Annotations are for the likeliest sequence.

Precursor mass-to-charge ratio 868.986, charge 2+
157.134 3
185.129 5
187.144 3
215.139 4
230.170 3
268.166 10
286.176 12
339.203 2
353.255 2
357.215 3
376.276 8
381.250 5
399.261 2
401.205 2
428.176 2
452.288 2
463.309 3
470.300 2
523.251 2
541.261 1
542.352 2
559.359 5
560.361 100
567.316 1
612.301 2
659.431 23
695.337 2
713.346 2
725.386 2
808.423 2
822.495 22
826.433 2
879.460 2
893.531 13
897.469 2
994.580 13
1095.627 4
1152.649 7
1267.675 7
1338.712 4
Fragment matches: 376.276 [y(1)]; 463.309 [y(2)]; 560.361 [y(3)]; 659.431 [y(4)]; 822.495 [y(5)]; 893.531 [y(6)]; 994.580 [y(7)]; 1095.627 [y(8)]; 1152.649 [y(9)]; 1267.675 [y(10)]; 1338.712 [y(11)]; 185.129 [b(2)]; 286.176 [b(3)]; 399.261 [b(4)]; 470.300 [b(5)]; 542.352 [y(3)-H2O]; 268.166 [b(3)-H2O]; 381.250 [b(4)-H2O]; 452.288 [b(5)-H2O]; 567.316 [b(6)-H2O]; 725.386 [b(8)-H2O]; 826.433 [b(9)-H2O]; 897.469 [b(10)-H2O]; 157.134 [a(2)]; 187.144 [internal LT-CO]; 215.139 [internal LT]; 401.205 [internal TLAD]; 230.170 [tag ion]
Peptide call: ALTLADGTTAYVPSK(tmt)
Posterior probability: 0.99
PTMs: a TMT 6/10/11-plex tag on K15 | Chemical formula: C75[13C]4H130N17[15N]O25 | Calculated mass: 1735.9559 Da | Explained intensity: 91% | Bond coverage: 13 of 14 | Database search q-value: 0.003

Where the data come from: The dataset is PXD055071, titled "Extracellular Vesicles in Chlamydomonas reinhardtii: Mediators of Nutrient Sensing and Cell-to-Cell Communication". The origin of the sample is Chlamydomonas reinhardtii. Recorded for this sample: material: extracellular vesicles from culture medium. The digest was prepared with trypsin. Instrument = Orbitrap Fusion; fragmentation = HCD.